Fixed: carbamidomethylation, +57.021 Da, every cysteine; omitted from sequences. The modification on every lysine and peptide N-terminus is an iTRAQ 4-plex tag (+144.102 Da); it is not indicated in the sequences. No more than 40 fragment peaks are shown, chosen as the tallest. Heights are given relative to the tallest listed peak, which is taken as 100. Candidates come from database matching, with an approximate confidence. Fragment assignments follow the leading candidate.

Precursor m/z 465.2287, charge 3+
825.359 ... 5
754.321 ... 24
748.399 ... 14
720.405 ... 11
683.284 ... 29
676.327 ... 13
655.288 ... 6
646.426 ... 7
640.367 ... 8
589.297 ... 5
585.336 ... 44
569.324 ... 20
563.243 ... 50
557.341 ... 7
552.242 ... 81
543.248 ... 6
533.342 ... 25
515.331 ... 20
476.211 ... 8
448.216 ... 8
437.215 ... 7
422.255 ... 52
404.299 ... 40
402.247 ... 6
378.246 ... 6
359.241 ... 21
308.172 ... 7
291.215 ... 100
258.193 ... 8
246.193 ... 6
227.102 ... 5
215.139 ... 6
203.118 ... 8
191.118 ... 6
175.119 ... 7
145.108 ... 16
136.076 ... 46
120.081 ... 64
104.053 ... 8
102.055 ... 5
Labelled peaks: 291.215 is y1, 422.255 is y2, 569.324 is y3, 640.367 is y4, 308.172 is b1, 437.215 is b2, 552.242 is b3, 683.284 is b4, 754.321 is b5, 825.359 is b6, 203.118 is y2-NH3^2, 655.288 is a4, 102.055 is immonium E, 104.053 is immonium M, 120.081 is immonium F, 136.076 is immonium Y, 145.108 is tag ion
Ranked matches:
- YEDMAAFMK (99%)
PTMs: only the fixed ones | Chemical formula: C57[13C]6H96N12[15N]2O17S2 | Matched intensity: 59% | Bonds covered: 8 of 8 | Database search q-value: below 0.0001 | Protein match: 14-3-3 protein sigma (Sfn, O70456) | Position in protein: 19-27 | Species: Mus musculus | Precursor neutral mass: 1392.664 Da

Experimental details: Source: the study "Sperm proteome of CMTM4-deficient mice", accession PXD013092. The sample analysed here came from Mus musculus. Experimental condition: material: sperm; itraq mix: Cmtm4 knockout and wild type. Digestion was done with trypsin. Mass spectrometer used: Q Exactive.